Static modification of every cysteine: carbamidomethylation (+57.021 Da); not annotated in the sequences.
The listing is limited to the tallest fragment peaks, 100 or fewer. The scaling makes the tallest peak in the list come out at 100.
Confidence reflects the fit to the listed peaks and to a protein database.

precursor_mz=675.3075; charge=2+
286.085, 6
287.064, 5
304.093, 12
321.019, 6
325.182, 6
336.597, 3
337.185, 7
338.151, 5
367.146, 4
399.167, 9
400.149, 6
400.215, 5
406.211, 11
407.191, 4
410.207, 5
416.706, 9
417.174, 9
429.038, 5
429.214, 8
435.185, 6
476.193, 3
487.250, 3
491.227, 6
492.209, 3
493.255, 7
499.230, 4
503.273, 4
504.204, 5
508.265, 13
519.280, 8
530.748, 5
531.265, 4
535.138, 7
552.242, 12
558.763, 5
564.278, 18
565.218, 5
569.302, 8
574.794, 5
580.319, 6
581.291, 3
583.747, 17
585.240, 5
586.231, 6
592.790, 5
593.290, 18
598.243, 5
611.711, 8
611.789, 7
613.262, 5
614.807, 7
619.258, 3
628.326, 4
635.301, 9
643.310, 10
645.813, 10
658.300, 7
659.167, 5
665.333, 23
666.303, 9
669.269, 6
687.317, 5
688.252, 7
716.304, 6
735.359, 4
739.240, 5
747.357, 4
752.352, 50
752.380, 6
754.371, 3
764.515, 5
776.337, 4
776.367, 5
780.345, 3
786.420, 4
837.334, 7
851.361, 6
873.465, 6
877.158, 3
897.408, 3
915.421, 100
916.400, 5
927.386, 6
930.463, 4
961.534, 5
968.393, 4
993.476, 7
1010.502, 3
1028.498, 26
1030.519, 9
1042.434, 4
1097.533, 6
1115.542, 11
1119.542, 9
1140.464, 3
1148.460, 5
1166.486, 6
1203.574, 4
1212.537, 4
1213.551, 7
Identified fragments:
ion	m/z
y3 +VCK	406.21
y5 +GT	564.28
y6 +T	665.33
y7 +S	752.35
y8 +Y	915.42
y9 +I	1028.50
y10 +S	1115.54
b4	435.19
b5 +Y	598.24
y8-H2O	897.41
y9-H2O	1010.50
y10-H2O	1097.53
y11-H2O^2+	592.79
b3-H2O	304.09
b4-H2O	417.17
a4	407.19
precursor-CH4SO^2+	643.31
precursor-H2O^2+	666.30
Top hit: M(ox)SSIYSTGTVCK
Estimated probability: 99%
Other contenders: none close
Elemental formula: C55H92N14O21S2; Calculated monoisotopic mass: 1348.6003 Da; Precursor mass error: +0.1 ppm; Explained intensity: 39%; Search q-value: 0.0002; Stretches of unproven order: M1-S2, G8-T9, V10-K12

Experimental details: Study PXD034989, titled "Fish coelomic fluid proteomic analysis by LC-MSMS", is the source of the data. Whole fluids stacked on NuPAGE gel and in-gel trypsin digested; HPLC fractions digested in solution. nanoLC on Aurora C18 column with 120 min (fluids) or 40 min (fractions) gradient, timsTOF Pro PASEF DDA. Proteolysis was carried out with trypsin. Data were collected on timsTOF Pro.